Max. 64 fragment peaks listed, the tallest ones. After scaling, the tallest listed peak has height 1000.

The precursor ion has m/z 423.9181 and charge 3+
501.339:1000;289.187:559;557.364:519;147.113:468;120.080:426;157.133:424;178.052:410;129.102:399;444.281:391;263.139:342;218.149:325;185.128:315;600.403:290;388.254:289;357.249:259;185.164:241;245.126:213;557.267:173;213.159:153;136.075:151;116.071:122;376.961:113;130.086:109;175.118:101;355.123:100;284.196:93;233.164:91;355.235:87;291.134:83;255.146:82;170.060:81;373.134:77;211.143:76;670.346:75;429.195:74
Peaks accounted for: 147.113 (y1), 218.149 (y2), 289.187 (y3), 388.254 (y4), 501.339 (y5), 600.403 (y6), 357.249 (y7++), 185.128 (b2), 429.195 (b4), 670.346 (b6), 129.102 (y1-H2O), 130.086 (y1-NH3), 157.133 (a2), 185.164 (internal-LV-CO), 213.159 (internal-LV), 284.196 (internal-LVA), 355.235 (internal-LVAA), 373.134 (internal-Q[Deamidated]DQ)
Rank 1: ALQ[Deamidated]DQLVLVAAK
ID confidence: moderate, 75%
Could also be: ALQDQ[Deamidated]LVLVAAK [very weak, 20%]

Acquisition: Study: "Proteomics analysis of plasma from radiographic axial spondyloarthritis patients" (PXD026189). The sample originates from Homo sapiens. Plasma depleted of six abundant proteins (Hu6 affinity cartridge), short SDS-PAGE migration, single band excised, trypsin digestion, label-free LC-MS/MS on Q Exactive HF. Recorded for this sample: material: depleted plasma; treatment: adalimumab; clinical group: axial spondyloarthritis, responder. Protease: trypsin. Acquired on Q Exactive HF.